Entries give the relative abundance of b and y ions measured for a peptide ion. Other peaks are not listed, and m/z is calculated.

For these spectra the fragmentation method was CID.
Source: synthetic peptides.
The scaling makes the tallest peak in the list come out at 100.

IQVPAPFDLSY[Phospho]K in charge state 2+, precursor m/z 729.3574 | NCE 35
242.150;19.0% <b2>
341.218;21.0% <b3>
477.174;2.0% <y3>
509.308;3.0% <b5>
559.252;5.0% <y9++>
590.259;2.0% <y4>
608.786;18.0% <y10++>
672.815;1.0% <y11++>
705.286;1.0% <y5>
949.407;11.0% <y7>
981.540;1.0% <b9>
1020.444;3.0% <y8>
1117.497;100.0% <y9>
1216.565;21.0% <y10>

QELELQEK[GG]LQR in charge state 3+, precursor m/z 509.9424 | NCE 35
175.119;29.0% <y1>
208.634;2.0% <y3++>
258.108;9.0% <b2>
303.178;70.0% <y2>
329.703;54.0% <y4++>
371.193;9.0% <b3>
394.225;49.0% <y5++>
416.262;100.0% <y3>
458.254;54.0% <y6++>
500.235;21.0% <b4>
514.796;27.0% <y7++>
556.783;3.0% <b8++>
579.317;84.0% <y8++>
613.319;36.0% <b5>
635.859;93.0% <y9++>
658.399;38.0% <y4>
677.354;9.0% <b10++>
700.381;5.0% <y10++>
741.378;10.0% <b6>
787.442;59.0% <y5>
870.420;7.0% <b7>
915.501;4.0% <y6>

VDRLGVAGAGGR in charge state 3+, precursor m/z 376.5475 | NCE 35
175.119;2.0% <y1>
180.603;5.0% <y4++>
209.114;19.0% <y5++>
215.103;2.0% <b2>
232.140;6.0% <y2>
244.632;58.0% <y6++>
271.158;2.0% <b5++>
289.162;70.0% <y3>
294.167;3.0% <y7++>
320.692;13.0% <b6++>
356.211;46.0% <b7++>
360.199;32.0% <y4>
384.722;6.0% <b8++>
417.220;100.0% <y5>
420.240;40.0% <b9++>
448.751;5.0% <b10++>
457.270;6.0% <y10++>
488.258;26.0% <y6>
514.783;12.0% <y11++>
541.309;11.0% <b5>
640.378;39.0% <b6>
711.415;15.0% <b7>
768.436;3.0% <b8>

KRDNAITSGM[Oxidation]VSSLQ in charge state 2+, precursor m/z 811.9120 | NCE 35
260.160;4.0% <y2>
285.203;2.0% <b2>
347.193;1.0% <y3>
400.230;9.0% <b3>
434.225;6.0% <y4>
514.273;5.0% <b4>
533.293;5.0% <y5>
545.769;2.0% <b10++>
585.310;9.0% <b5>
595.303;5.0% <b11++>
638.819;6.0% <b12++>
680.328;8.0% <y6>
682.335;23.0% <b13++>
698.394;58.0% <b6>
737.350;8.0% <y7>
738.877;100.0% <b14++>
747.865;10.0% <y14++>
799.442;13.0% <b7>
824.382;3.0% <y8>
886.474;7.0% <b8>
925.430;17.0% <y9>
943.496;5.0% <b9>
1038.514;6.0% <y10>
1090.531;9.0% <b10>
1109.551;2.0% <y11>
1189.599;14.0% <b11>
1223.594;5.0% <y12>
1276.631;4.0% <b12>
1338.621;1.0% <y13>
1363.663;2.0% <b13>
1476.748;5.0% <b14>
1494.722;2.0% <y14>

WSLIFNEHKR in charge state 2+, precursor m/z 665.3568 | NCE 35
274.119;4.0% <b2>
303.214;6.0% <y2>
342.183;3.0% <y5++>
387.203;10.0% <b3>
415.717;6.0% <y6++>
440.273;16.0% <y3>
472.259;23.0% <y7++>
500.287;7.0% <b4>
528.801;49.0% <y8++>
569.315;12.0% <y4>
572.317;33.0% <y9++>
578.301;1.0% <b9++>
647.355;27.0% <b5>
683.358;34.0% <y5>
761.398;2.0% <b6>
830.427;100.0% <y6>
890.441;4.0% <b7>
943.511;39.0% <y7>
1027.500;6.0% <b8>
1056.595;14.0% <y8>
1143.627;4.0% <y9>
1155.595;17.0% <b9>